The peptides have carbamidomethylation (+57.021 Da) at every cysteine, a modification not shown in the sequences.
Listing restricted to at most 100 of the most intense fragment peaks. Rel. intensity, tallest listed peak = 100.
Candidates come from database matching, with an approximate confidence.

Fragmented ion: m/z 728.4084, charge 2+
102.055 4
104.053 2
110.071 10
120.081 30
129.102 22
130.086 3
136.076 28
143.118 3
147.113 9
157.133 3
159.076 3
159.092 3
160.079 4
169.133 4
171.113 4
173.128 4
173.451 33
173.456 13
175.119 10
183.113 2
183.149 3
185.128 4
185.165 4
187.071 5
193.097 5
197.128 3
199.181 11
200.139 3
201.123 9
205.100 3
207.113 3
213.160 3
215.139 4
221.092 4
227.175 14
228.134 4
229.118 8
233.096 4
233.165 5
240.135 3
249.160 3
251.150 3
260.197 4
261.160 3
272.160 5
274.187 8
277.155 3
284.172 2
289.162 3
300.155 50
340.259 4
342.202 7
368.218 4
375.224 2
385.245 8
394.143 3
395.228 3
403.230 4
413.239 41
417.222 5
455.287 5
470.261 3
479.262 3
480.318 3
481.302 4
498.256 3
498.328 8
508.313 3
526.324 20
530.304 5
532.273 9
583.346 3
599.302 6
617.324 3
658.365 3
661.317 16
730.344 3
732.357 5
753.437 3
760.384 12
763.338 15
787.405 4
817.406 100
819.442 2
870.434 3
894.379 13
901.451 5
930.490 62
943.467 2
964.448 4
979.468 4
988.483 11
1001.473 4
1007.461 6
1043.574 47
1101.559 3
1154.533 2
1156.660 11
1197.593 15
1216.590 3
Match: ADIILLGVEEEVR 0.99
PTMs: none
Monoisotopic mass: 1454.7981 Da
Mass error: +2.9 ppm
Matched intensity: 55%
Bonds covered: 11 of 12
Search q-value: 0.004
Precursor neutral mass: 1454.802 Da
Order not shown by the fragments: A1-D2
Ion assignments:
m/z 175.119: y1
m/z 274.187: y2
m/z 403.230: y3
m/z 532.273: y4
m/z 661.317: y5
m/z 760.384: y6
m/z 817.406: y7
m/z 930.490: y8
m/z 1043.574: y9
m/z 1156.660: y10
m/z 187.071: b2
m/z 300.155: b3
m/z 413.239: b4
m/z 526.324: b5
m/z 395.228: b4-H2O
m/z 508.313: b5-H2O
m/z 159.076: a2
m/z 272.160: a3
m/z 385.245: a4
m/z 498.328: a5
m/z 143.118: internal-LG-CO
m/z 171.113: internal-LG
m/z 199.181: internal-II-CO
m/z 201.123: internal-DI-CO
m/z 227.175: internal-II
m/z 229.118: internal-DI
m/z 340.259: internal-IIL
m/z 342.202: internal-DII
m/z 455.287: internal-DIIL
m/z 102.055: imm(E)

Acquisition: The study covers Sulfurospirillum multivorans and Sulfurospirillum cavolei NBRC 109482. For digestion, trypsin was used. Acquired on Orbitrap Fusion with HCD.